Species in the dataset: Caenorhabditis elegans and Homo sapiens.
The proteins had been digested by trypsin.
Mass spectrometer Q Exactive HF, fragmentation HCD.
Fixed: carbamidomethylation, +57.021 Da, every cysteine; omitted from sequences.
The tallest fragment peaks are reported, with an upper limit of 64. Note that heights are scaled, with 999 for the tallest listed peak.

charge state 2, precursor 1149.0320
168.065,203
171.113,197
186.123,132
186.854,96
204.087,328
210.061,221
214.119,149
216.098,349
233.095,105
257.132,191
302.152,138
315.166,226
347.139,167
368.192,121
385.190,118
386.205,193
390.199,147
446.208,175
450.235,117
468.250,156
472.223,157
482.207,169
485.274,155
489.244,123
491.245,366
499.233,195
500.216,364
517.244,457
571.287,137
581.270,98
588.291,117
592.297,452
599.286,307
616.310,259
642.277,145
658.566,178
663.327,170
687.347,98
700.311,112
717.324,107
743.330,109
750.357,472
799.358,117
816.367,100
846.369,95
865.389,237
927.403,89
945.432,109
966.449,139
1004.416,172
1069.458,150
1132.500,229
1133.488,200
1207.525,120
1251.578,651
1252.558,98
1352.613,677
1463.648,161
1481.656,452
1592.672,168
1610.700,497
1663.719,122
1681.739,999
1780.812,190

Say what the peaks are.
390.199: y3 +NEK, 491.245: y4 +T, 592.297: y5 +T, 663.327: y6 +A, 750.357: y7 +S, 865.389: y8 +D, 966.449: y9 +T, 1251.578: y12 +TPS, 1352.613: y13 +T, 1481.656: y14 +E, 1610.700: y15 +E, 1681.739: y16 +A, 1780.812: y17 +V, 171.113: b2 +VA, 302.152: b3 +M, 517.244: b5 +TN, 616.310: b6 +V, 687.347: b7 +A, 945.432: b9 +EE, 1132.500: y11-H2O, 1133.488: y11-NH3, 1463.648: y14-H2O, 1592.672: y15-H2O, 1663.719: y16-H2O, 385.190: b4-H2O, 499.233: b5-H2O, 500.216: b5-NH3, 599.286: b6-NH3, 799.358: b8-NH3, 186.123: internal NV-CO, 214.119: internal NV, 216.098: internal TN, 233.095: internal MT, 315.166: internal TNV, 347.139: internal MTN, 386.205: internal TNVA, 446.208: internal MTNV

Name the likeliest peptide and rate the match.
VAMTNVAEETTPSTDSATTNEK
Est. probability: 0.99
Lower-ranked matches: nothing close

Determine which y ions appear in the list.
y3, y4, y5, y6, y7, y8, y9, y12, y13, y14, y15, y16 and y17.

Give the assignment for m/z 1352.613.
Assignment for m/z 1352.613: y13, i.e. the last 13 residues (TTPSTDSATTNEK), charge 1+.

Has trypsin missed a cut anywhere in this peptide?
None were missed.

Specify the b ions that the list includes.
b2, b3, b5, b6, b7 and b9.